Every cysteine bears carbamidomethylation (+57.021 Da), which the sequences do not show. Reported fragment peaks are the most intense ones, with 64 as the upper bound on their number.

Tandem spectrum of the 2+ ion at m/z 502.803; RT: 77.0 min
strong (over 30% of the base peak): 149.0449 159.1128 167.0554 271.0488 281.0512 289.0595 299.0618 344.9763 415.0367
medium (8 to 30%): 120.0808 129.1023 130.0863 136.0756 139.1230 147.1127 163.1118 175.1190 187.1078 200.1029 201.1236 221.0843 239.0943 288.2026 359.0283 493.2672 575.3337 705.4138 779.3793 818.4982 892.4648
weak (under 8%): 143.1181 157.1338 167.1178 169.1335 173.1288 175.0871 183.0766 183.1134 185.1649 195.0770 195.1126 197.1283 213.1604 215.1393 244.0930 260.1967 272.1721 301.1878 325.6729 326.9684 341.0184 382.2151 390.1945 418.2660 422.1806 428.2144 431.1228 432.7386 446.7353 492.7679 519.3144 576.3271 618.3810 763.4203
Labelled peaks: a2 (159.1128); b2 (187.1078); y1-H2O (129.1023); y7 (705.4138); y8 (818.4982); y1 (147.1127); y1-NH3 (130.0863); y2 (260.1967); y5 (519.3144); y6 (618.3810); y4 (418.2660)
Candidate peptides: {"SVISVTSALK": "99%"}
Calculated monoisotopic mass: 1003.5914 Da | Matched intensity: 22% | Bonds covered: 7 of 9 | Taxon: Homo sapiens

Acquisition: The sample is from Homo sapiens. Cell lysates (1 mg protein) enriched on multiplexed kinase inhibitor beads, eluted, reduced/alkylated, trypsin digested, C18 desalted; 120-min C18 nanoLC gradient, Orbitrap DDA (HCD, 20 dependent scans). Conditions of this sample: strain: MOLM-14; material: cells; genotype: NRAS G12C; extract: multiplexed kinase inhibitor bead enrichment. Digestion: trypsin. Instrument used: Q Exactive HF. Fragmentation used: HCD.